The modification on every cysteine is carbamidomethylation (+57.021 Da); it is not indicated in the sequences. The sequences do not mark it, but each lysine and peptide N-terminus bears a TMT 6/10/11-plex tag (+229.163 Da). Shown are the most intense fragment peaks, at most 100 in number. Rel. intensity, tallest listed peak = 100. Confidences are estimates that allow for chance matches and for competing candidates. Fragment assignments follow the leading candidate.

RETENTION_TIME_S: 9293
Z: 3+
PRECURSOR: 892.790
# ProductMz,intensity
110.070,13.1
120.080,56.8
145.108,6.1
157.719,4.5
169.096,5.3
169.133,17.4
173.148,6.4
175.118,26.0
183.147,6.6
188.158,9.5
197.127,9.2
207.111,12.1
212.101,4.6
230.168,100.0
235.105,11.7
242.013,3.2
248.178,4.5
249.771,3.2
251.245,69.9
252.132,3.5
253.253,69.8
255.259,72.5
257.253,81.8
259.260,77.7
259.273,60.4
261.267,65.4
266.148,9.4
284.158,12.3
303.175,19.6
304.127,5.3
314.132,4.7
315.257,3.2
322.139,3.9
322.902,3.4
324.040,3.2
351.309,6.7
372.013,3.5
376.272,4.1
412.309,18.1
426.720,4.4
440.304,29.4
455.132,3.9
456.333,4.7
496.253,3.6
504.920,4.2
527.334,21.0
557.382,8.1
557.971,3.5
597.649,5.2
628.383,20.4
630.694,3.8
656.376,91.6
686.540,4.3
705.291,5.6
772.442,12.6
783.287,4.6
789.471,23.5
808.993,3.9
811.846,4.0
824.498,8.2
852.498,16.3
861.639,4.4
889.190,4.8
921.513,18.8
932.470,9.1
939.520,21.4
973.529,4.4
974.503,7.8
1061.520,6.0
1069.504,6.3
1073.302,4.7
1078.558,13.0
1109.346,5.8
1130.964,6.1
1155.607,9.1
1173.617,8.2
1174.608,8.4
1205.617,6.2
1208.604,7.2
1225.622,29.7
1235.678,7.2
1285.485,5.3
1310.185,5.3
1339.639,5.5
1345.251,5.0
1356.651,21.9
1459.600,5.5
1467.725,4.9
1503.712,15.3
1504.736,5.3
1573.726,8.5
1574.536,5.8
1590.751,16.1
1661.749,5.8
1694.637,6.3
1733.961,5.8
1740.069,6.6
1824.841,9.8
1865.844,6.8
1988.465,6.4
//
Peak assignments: 175.12: y1; 303.18: y2; 789.47: y4; 1078.56: y7; 1225.62: y8; 1356.65: y9; 1503.71: y10; 1590.75: y11; 1824.84: y13; 440.30: b2; 527.33: b3; 656.38: b4; 852.50: b6; 939.52: b7; 1173.62: b9; 772.44: y4-NH3; 973.53: y6-H2O; 974.50: y6-NH3; 1061.52: y7-NH3; 1208.60: y8-NH3; 1339.64: y9-NH3; 1573.73: y11-NH3; 921.51: b7-H2O; 1155.61: b9-H2O; 412.31: a2; 628.38: a4; 824.50: a6; 266.15: int(PVS-H2O); 284.16: int(PVS); 304.13: int(SFS-H2O); 314.13: int(SEP); 322.14: int(SFS); 120.08: immonium F; 230.17: whole tag
Best hit: PISEPVSFSFMFSSDKEQR
P(correct): 0.99
Modified residues: only the fixed ones
Chemical formula: C115[13C]8H188N26[15N]2O36S
Share of listed intensity explained: 45%
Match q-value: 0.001

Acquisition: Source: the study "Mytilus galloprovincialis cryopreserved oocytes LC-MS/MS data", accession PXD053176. Taxon: Mytilus galloprovincialis. Experimental condition: material: oocytes; multiplexed conditions: seawater control, DMSO 1.5 M, ethylene glycol 1.5 M, each cryoprotectant with flash freezing or monitored slow freezing; fraction: 7. The digest was prepared with trypsin. Measurements were performed with LTQ Orbitrap Elite as the instrument.